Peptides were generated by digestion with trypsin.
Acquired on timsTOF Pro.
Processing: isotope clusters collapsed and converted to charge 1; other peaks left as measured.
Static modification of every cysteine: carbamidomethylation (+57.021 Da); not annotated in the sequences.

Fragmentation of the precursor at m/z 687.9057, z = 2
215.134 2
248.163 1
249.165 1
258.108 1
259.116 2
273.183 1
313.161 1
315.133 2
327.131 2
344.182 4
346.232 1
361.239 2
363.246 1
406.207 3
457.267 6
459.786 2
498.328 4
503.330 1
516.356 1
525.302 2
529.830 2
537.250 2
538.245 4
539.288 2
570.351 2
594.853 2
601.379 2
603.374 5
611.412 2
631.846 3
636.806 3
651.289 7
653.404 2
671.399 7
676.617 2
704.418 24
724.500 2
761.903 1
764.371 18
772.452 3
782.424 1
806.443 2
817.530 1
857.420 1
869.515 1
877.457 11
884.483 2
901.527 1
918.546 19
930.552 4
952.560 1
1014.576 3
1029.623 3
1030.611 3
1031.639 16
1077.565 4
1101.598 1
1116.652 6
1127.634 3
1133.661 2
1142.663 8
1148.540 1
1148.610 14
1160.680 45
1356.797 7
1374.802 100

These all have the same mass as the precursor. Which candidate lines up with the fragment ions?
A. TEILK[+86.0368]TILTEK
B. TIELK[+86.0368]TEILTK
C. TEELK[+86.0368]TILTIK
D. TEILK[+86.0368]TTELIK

B
Counting the matched b and y ions gives 9 for A, 13 for B, 3 for C and 9 for D.

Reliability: 90%
Identified fragments:
- y2, 248.16
- y3, 361.24
- y5, 603.37
- y6, 704.42
- y7, 918.55
- y7^2, 459.79
- y8, 1031.64
- y9, 1160.68
- b3, 344.18
- b4, 457.27
- b5, 671.40
- b6, 772.45
- b8, 1014.58
- y7-NH3, 901.53
- y9-H2O, 1142.66
- internal-IELK[+86.0368], 570.35